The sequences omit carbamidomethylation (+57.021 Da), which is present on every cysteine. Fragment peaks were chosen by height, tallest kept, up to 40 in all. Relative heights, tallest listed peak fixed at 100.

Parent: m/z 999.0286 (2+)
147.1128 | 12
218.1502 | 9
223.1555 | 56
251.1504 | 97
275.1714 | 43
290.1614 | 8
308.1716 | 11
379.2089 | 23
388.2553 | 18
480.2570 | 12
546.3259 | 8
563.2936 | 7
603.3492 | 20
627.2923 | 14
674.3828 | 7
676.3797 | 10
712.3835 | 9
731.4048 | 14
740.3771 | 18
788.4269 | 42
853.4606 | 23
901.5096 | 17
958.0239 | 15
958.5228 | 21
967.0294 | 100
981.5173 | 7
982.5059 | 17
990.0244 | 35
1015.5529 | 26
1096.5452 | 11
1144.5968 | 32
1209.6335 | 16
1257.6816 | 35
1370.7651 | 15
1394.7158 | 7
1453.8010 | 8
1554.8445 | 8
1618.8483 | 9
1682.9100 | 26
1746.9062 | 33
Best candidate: HLGATM(ox)IIENLGGAGGTIGAK
Confidence: 99%
PTMs: oxidation on M6
Bond coverage: 18 of 20
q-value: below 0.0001
Protein's organism: Cupriavidus necator
Residues the ladder does not order: H1-L2, G16-T17
What each peak is: 147.11 = y1+, 218.15 = y2+, 275.17 = y3+, 388.26 = y4+, 546.33 = y6+, 603.35 = y7+, 674.38 = y8+, 731.40 = y9+, 788.43 = y10+, 901.51 = y11+, 1015.55 = y12+, 1144.60 = y13+, 1257.68 = y14+, 1370.77 = y15+, 1618.85 = y17+, 1746.91 = y19+, 251.15 = b2+, 308.17 = b3+, 379.21 = b4+, 480.26 = b5+, 627.29 = b6+, 740.38 = b7+, 853.46 = b8+, 982.51 = b9+, 1096.55 = b10+, 1209.63 = b11+, 1394.72 = b14+, 1453.80 = y16-CH4SO+, 1554.84 = y17-CH4SO+, 1682.91 = y19-CH4SO+, 290.16 = b3-H2O+, 563.29 = b6-CH4SO+, 676.38 = b7-CH4SO+, 223.16 = a2+, 712.38 = a7+, 967.03 = p-CH4SO++, 990.02 = p-H2O++

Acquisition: The sample was prepared from Cupriavidus necator H16. Sample conditions: strain: H16 (DSM 428); genome: GCA_000009285.2; material: whole cells; setting: chemostat steady state; medium: minimal medium, ammonium limitation (fructose carbon source); dilution rate: 0.25 per hour. Proteolysis: trypsin. Instrument: Q Exactive HF (fragmentation by HCD).